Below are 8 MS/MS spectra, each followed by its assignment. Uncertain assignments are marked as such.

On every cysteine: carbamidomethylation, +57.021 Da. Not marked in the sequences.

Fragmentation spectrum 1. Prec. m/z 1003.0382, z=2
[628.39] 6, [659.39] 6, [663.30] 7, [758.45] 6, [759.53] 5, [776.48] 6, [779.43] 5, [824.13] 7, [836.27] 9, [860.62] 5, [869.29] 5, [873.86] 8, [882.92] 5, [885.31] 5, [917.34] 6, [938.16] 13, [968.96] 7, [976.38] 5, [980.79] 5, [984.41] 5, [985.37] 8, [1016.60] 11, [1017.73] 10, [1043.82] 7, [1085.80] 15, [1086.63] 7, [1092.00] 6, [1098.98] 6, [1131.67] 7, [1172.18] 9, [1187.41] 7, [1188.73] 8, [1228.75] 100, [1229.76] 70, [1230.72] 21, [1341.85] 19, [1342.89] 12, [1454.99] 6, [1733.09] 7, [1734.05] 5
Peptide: YAVSELLPDSTTVVKEPR via the M+1 peak 99%
Interpreted peaks:
[628.39] 6 (y5), [659.39] 6 (?), [663.30] 7 (b6), [758.45] 6 (b7-H2O), [759.53] 5 (?), [776.48] 6 (b7), [779.43] 5 (?), [824.13] 7 (?), [836.27] 9 (y15++), [860.62] 5 (?), [869.29] 5 (?), [873.86] 8 (b8), [882.92] 5 (?), [885.31] 5 (?), [917.34] 6 (?), [938.16] 13 (?), [968.96] 7 (?), [976.38] 5 (?), [980.79] 5 (?), [984.41] 5 (?), [985.37] 8 (?), [1016.60] 11 (y9), [1017.73] 10 (?), [1043.82] 7 (?), [1085.80] 15 (?), [1086.63] 7 (?), [1092.00] 6 (?), [1098.98] 6 (?), [1131.67] 7 (y10), [1172.18] 9 (?), [1187.41] 7 (?), [1188.73] 8 (?), [1228.75] 100 (y11), [1229.76] 70 (y11 13C), [1230.72] 21 (?), [1341.85] 19 (y12), [1342.89] 12 (y12 13C), [1454.99] 6 (y13), [1733.09] 7 (b16), [1734.05] 5 (b16 13C)

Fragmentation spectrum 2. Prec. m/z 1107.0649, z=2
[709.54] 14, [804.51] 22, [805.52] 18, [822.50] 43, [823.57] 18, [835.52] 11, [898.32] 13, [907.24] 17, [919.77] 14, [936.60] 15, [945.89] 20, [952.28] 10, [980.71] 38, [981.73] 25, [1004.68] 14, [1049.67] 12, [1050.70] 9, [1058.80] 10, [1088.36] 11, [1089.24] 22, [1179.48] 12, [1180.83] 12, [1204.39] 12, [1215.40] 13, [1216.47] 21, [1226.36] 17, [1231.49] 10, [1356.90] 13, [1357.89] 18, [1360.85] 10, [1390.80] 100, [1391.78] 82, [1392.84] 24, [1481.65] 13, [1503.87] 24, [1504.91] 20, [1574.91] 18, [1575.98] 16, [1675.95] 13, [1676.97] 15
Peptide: LNTAHTALPLMLTSSAEQEGK via the M+1 peak 95%
Interpreted peaks:
[709.54] 14 (b7), [804.51] 22 (b8-H2O), [805.52] 18 (?), [822.50] 43 (b8), [823.57] 18 (b8 13C), [835.52] 11 (y8), [898.32] 13 (?), [907.24] 17 (y17++), [919.77] 14 (?), [936.60] 15 (y9), [945.89] 20 (?), [952.28] 10 (?), [980.71] 38 (?), [981.73] 25 (?), [1004.68] 14 (a10), [1049.67] 12 (y10), [1050.70] 9 (y10 13C), [1058.80] 10 (?), [1088.36] 11 (?), [1089.24] 22 (?), [1179.48] 12 (?), [1180.83] 12 (?), [1204.39] 12 (?), [1215.40] 13 (?), [1216.47] 21 (?), [1226.36] 17 (?), [1231.49] 10 (?), [1356.90] 13 (?), [1357.89] 18 (?), [1360.85] 10 (b13-NH3), [1390.80] 100 (y13), [1391.78] 82 (y13 13C), [1392.84] 24 (?), [1481.65] 13 (?), [1503.87] 24 (y14), [1504.91] 20 (y14 13C), [1574.91] 18 (y15), [1575.98] 16 (y15 13C), [1675.95] 13 (y16), [1676.97] 15 (y16 13C)

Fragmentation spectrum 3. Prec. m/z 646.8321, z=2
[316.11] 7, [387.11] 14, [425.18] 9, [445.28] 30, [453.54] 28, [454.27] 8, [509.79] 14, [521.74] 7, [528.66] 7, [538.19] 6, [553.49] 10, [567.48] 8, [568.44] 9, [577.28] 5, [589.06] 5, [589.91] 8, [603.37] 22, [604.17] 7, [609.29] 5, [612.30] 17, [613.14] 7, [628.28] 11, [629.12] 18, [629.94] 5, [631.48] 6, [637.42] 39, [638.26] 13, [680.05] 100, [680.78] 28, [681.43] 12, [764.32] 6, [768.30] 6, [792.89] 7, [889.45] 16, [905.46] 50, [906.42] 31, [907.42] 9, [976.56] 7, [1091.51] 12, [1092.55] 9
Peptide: LSDAPQAALYDK via the M+1 peak 99%
Interpreted peaks:
[316.11] 7 (b3), [387.11] 14 (b4), [425.18] 9 (y3), [445.28] 30 (?), [453.54] 28 (y8++), [454.27] 8 (?), [509.79] 14 (?), [521.74] 7 (?), [528.66] 7 (?), [538.19] 6 (y4), [553.49] 10 (?), [567.48] 8 (?), [568.44] 9 (?), [577.28] 5 (?), [589.06] 5 (?), [589.91] 8 (y11++), [603.37] 22 (?), [604.17] 7 (?), [609.29] 5 (y5), [612.30] 17 (b6), [613.14] 7 (b6 13C), [628.28] 11 (?), [629.12] 18 (?), [629.94] 5 (?), [631.48] 6 (?), [637.42] 39 (p-H2O++), [638.26] 13 (?), [680.05] 100 (?), [680.78] 28 (?), [681.43] 12 (?), [764.32] 6 (?), [768.30] 6 (?), [792.89] 7 (?), [889.45] 16 (?), [905.46] 50 (y8), [906.42] 31 (y8 13C), [907.42] 9 (?), [976.56] 7 (y9), [1091.51] 12 (y10), [1092.55] 9 (y10 13C)

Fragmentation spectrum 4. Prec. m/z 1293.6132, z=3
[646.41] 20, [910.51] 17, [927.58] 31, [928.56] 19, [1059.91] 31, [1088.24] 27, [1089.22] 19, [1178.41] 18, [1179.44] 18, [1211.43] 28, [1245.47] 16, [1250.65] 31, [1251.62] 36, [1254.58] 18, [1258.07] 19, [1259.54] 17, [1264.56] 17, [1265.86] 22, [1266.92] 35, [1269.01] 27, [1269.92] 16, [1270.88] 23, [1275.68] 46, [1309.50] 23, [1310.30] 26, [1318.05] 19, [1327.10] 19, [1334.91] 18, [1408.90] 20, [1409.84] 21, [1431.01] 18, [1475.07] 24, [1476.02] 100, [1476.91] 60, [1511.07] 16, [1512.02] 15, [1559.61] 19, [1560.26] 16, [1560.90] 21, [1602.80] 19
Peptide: AMPEANLEAPPEEEVEVLDQYLSASEQFIAAEEAR via the M+3 peak 50%; alternatively other 50%
Interpreted peaks:
[646.41] 20 (y6), [910.51] 17 (b9-NH3), [927.58] 31 (b9), [928.56] 19 (b9 13C), [1059.91] 31 (?), [1088.24] 27 (?), [1089.22] 19 (?), [1178.41] 18 (b21++), [1179.44] 18 (?), [1211.43] 28 (?), [1245.47] 16 (?), [1250.65] 31 (y11 or b12), [1251.62] 36 (?), [1254.58] 18 (?), [1258.07] 19 (?), [1259.54] 17 (?), [1264.56] 17 (?), [1265.86] 22 (?), [1266.92] 35 (?), [1269.01] 27 (?), [1269.92] 16 (?), [1270.88] 23 (?), [1275.68] 46 (?), [1309.50] 23 (?), [1310.30] 26 (?), [1318.05] 19 (?), [1327.10] 19 (?), [1334.91] 18 (?), [1408.90] 20 (y13), [1409.84] 21 (y13 13C), [1431.01] 18 (?), [1475.07] 24 (?), [1476.02] 100 (?), [1476.91] 60 (?), [1511.07] 16 (y27++), [1512.02] 15 (?), [1559.61] 19 (b28++), [1560.26] 16 (?), [1560.90] 21 (?), [1602.80] 19 (?)

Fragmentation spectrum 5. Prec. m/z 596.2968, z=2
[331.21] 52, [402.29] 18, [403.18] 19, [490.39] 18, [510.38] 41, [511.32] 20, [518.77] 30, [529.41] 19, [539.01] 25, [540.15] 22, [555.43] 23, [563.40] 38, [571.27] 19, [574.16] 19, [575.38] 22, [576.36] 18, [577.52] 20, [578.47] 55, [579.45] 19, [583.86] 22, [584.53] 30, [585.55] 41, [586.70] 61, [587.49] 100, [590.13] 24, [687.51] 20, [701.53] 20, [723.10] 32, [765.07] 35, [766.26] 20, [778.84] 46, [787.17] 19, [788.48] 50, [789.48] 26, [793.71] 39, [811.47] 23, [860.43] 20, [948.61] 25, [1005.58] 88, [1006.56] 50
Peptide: NAGCSVTVASPK via the M+1 peak 99%
Interpreted peaks:
[331.21] 52 (y3), [402.29] 18 (y4), [403.18] 19 (b4), [490.39] 18 (b5), [510.38] 41 (?), [511.32] 20 (?), [518.77] 30 (?), [529.41] 19 (?), [539.01] 25 (y11++), [540.15] 22 (?), [555.43] 23 (?), [563.40] 38 (?), [571.27] 19 (b6-H2O), [574.16] 19 (?), [575.38] 22 (?), [576.36] 18 (?), [577.52] 20 (?), [578.47] 55 (?), [579.45] 19 (?), [583.86] 22 (?), [584.53] 30 (?), [585.55] 41 (?), [586.70] 61 (p-H2O++), [587.49] 100 (?), [590.13] 24 (?), [687.51] 20 (?), [701.53] 20 (y7), [723.10] 32 (?), [765.07] 35 (?), [766.26] 20 (?), [778.84] 46 (?), [787.17] 19 (?), [788.48] 50 (y8), [789.48] 26 (?), [793.71] 39 (?), [811.47] 23 (?), [860.43] 20 (b9), [948.61] 25 (y9), [1005.58] 88 (y10), [1006.56] 50 (y10 13C)

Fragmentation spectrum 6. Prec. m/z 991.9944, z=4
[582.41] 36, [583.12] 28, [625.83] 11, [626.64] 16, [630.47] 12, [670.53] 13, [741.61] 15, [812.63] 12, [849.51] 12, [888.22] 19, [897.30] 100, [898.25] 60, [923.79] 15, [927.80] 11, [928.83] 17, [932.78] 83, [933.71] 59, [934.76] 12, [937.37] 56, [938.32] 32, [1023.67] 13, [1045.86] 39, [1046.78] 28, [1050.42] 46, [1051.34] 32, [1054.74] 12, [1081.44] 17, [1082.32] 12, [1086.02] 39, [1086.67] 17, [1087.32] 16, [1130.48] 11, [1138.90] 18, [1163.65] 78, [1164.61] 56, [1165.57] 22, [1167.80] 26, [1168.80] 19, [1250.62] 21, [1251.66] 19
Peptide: SGSLLVLAANQIGGQDYNALLAPFLGGASPGCGWESQSR via the M+3 peak 40%; alternatively SGSLLVLAANQIGGQDYN(+0.98)ALLAPFLGGASPGCGWESQSR via the M+2 peak 20%; alternatively SGSLLVLAAN(+0.98)QIGGQDYNALLAPFLGGASPGCGWESQSR via the M+2 peak 15%; alternatively SGSLLVLAANQIGGQ(+0.98)DYNALLAPFLGGASPGCGWESQSR via the M+2 peak 5%; alternatively other 20%
Interpreted peaks under the best match:
[582.41] 36 (y10++), [583.12] 28 (?), [625.83] 11 (y11++), [626.64] 16 (?), [630.47] 12 (?), [670.53] 13 (b7), [741.61] 15 (b8), [812.63] 12 (b9), [849.51] 12 (y7), [888.22] 19 (?), [897.30] 100 (y17++), [898.25] 60 (?), [923.79] 15 (?), [927.80] 11 (?), [928.83] 17 (?), [932.78] 83 (y18++), [933.71] 59 (?), [934.76] 12 (?), [937.37] 56 (b19++), [938.32] 32 (?), [1023.67] 13 (?), [1045.86] 39 (y20++), [1046.78] 28 (?), [1050.42] 46 (b21++), [1051.34] 32 (?), [1054.74] 12 (b11), [1081.44] 17 (y21++), [1082.32] 12 (?), [1086.02] 39 (b22++), [1086.67] 17 (?), [1087.32] 16 (?), [1130.48] 11 (?), [1138.90] 18 (?), [1163.65] 78 (y10), [1164.61] 56 (y10 13C), [1165.57] 22 (?), [1167.80] 26 (b12), [1168.80] 19 (b12 13C), [1250.62] 21 (y11), [1251.66] 19 (y11 13C)

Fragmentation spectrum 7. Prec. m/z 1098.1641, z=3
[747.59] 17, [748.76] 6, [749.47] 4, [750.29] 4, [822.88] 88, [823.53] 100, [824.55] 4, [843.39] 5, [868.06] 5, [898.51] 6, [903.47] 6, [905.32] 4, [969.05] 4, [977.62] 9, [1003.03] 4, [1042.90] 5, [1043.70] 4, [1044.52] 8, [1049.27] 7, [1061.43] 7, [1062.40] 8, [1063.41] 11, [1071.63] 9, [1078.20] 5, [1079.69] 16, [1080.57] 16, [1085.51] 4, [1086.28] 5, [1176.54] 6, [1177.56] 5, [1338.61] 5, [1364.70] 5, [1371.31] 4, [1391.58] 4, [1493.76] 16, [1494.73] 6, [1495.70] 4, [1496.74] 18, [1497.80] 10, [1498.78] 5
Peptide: GLDEYGDKTDIMGTAGSSPGYLCMNAGNQLR via the M+1 peak 90%
Interpreted peaks:
[747.59] 17 (y13++), [748.76] 6 (?), [749.47] 4 (?), [750.29] 4 (b7), [822.88] 88 (?), [823.53] 100 (?), [824.55] 4 (?), [843.39] 5 (?), [868.06] 5 (?), [898.51] 6 (y17++), [903.47] 6 (y8), [905.32] 4 (?), [969.05] 4 (?), [977.62] 9 (y19++), [1003.03] 4 (?), [1042.90] 5 (y20++), [1043.70] 4 (?), [1044.52] 8 (?), [1049.27] 7 (?), [1061.43] 7 (?), [1062.40] 8 (?), [1063.41] 11 (y9), [1071.63] 9 (?), [1078.20] 5 (?), [1079.69] 16 (?), [1080.57] 16 (?), [1085.51] 4 (?), [1086.28] 5 (?), [1176.54] 6 (y10), [1177.56] 5 (y10 13C), [1338.61] 5 (b12), [1364.70] 5 (?), [1371.31] 4 (?), [1391.58] 4 (?), [1493.76] 16 (y13), [1494.73] 6 (?), [1495.70] 4 (?), [1496.74] 18 (b14), [1497.80] 10 (b14 13C), [1498.78] 5 (?)

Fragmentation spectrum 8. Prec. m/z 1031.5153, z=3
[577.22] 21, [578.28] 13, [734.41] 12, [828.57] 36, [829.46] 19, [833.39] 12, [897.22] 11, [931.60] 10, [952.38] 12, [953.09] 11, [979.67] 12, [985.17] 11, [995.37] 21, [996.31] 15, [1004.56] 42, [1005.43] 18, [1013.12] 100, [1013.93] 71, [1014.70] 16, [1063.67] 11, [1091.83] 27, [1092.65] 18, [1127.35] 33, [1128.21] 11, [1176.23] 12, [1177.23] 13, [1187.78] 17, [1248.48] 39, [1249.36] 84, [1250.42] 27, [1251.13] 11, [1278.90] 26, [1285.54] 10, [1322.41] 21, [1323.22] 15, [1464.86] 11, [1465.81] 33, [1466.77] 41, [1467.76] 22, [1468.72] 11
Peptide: AYTISGM(+15.99)VAGPAYAKPIVTGPDTNFFMAGK via the M+1 peak 75%; alternatively other 25%
Interpreted peaks:
[577.22] 21 (?), [578.28] 13 (?), [734.41] 12 (?), [828.57] 36 (?), [829.46] 19 (?), [833.39] 12 (?), [897.22] 11 (?), [931.60] 10 (?), [952.38] 12 (?), [953.09] 11 (?), [979.67] 12 (?), [985.17] 11 (?), [995.37] 21 (?), [996.31] 15 (?), [1004.56] 42 (?), [1005.43] 18 (?), [1013.12] 100 (?), [1013.93] 71 (?), [1014.70] 16 (?), [1063.67] 11 (?), [1091.83] 27 (y21++), [1092.65] 18 (?), [1127.35] 33 (y22++ or y10), [1128.21] 11 (?), [1176.23] 12 (?), [1177.23] 13 (?), [1187.78] 17 (b24-H2O++), [1248.48] 39 (?), [1249.36] 84 (?), [1250.42] 27 (?), [1251.13] 11 (?), [1278.90] 26 (y25++), [1285.54] 10 (y12), [1322.41] 21 (y26++), [1323.22] 15 (?), [1464.86] 11 (?), [1465.81] 33 (?), [1466.77] 41 (?), [1467.76] 22 (?), [1468.72] 11 (?)

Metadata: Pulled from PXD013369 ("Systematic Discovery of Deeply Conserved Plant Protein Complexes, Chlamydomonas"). Taxonomy: Chlamydomonas reinhardtii. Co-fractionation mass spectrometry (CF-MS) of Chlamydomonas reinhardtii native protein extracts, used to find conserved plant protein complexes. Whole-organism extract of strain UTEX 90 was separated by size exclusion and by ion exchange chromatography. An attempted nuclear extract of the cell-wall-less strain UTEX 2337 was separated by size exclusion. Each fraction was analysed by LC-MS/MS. Native lysis (liquid N2 grinding, freeze-thaw, NP40 buffer, sonication) or CelLytic PN nuclear extraction; SEC (BioSep-SEC-s4000) or mixed-bed ion exchange (PolyWAX-PolyWAX-PolyCAT); trypsin digestion (SP3 or in solution); C18 desalting; 75 min topspeed CID LC-MS/MS on Orbitrap Fusion or Fusion Lumos. The protein sample was treated with trypsin for digestion. Fragment tolerance: 0.5 m/z.